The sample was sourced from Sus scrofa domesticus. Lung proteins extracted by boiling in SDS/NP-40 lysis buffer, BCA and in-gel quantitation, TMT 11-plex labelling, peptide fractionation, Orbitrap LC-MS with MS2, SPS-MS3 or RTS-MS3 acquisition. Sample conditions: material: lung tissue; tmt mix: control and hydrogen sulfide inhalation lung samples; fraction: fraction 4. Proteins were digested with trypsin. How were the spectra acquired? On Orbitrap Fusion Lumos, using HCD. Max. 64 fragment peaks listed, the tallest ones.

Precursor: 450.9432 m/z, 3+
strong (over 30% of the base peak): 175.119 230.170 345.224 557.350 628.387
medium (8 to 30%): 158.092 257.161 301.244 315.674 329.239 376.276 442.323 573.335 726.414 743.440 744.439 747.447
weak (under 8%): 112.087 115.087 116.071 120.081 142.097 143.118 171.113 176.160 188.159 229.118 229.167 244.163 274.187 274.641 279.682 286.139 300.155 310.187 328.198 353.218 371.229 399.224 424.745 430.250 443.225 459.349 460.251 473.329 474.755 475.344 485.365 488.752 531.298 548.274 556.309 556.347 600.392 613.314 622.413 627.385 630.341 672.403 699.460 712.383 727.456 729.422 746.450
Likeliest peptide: (tmt)-REDVFVK(tmt), highly likely, 90%
Elemental formula: C56[13C]8H105N13[15N]2O16; Error: +0.4 ppm; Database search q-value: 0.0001; Precursor neutral mass: 1349.808 Da; Order not fixed by the main ion series: R1-D3
Ion assignments: 112.087 = Imm-R-NH3 | 120.081 = Imm-F | 230.170 = cleaved tag | 315.674 = b3(2+) | 376.276 = y1 | 475.344 = y2 | 613.314 = b3-NH3 | 622.413 = y3 | 630.341 = b3 | 712.383 = b4-NH3